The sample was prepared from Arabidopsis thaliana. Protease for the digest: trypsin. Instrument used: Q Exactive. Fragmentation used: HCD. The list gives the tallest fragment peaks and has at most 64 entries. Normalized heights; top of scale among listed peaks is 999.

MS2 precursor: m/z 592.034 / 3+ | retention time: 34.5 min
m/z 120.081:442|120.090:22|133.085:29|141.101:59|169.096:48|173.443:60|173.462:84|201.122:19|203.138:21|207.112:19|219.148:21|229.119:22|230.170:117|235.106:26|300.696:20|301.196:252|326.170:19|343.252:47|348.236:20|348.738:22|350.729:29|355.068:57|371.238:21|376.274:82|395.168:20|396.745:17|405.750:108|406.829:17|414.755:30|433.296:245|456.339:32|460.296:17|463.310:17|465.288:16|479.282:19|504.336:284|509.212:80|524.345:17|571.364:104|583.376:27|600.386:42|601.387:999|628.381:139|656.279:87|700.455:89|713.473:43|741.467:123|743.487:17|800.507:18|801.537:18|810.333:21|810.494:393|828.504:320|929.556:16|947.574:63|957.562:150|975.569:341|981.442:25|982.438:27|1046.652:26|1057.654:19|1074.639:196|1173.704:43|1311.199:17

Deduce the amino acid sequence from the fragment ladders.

Since the precursor at m/z 592.034 has charge 3+, its neutral mass is 1773.080 Da.

The y series is read from the C-terminus and starts from water plus a proton (19.018):
y1 376.274: +357.256 = K(+229.16)
y2 433.296: +57.022 = G
y3 504.336: +71.040 = A
y4 601.387: +97.051 = P
y5 700.455: +99.068 = V
The last y ion falls 1073.63 short of MH+, which corresponds to an open gap

b ladder from the N-terminus, baseline proton = 1.007:
b1 343.252: +342.245 = L/I with the terminal +229.16
b2 456.339: +113.087 = L/I
b3 571.364: +115.025 = D
b4 628.381: +57.017 = G
b5 741.467: +113.086 = L/I
b6 828.504: +87.037 = S
b7 975.569: +147.065 = F
b8 1074.639: +99.070 = V
b9 1173.704: +99.065 = V

The sequence assigned to this spectrum is (+229.16)-ILDGISFVVPAGK(+229.16), and its computed mass is 1773.081 Da. The masses do not tell L from I, so that choice is not read from the ladders.

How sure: almost certain, 99%
Annotation: 376.27 is y1; 433.30 is y2; 504.34 is y3; 601.39 is y4; 301.20 is y4^2; 700.46 is y5; 350.73 is y5^2; 343.25 is b1; 456.34 is b2; 571.36 is b3; 628.38 is b4; 741.47 is b5; 828.50 is b6; 975.57 is b7; 1074.64 is b8; 1173.70 is b9; 583.38 is y4-18; 929.56 is y7-17; 465.29 is y7-17^2; 810.49 is b6-18; 957.56 is b7-18; 713.47 is a5; 800.51 is a6; 947.57 is a7; 141.10 is internal-PA-28; 169.10 is internal-PA; 201.12 is internal-IS; 207.11 is internal-SF-28; 229.12 is internal-LD; 235.11 is internal-SF; 120.08 is immonium F; 230.17 is intact tag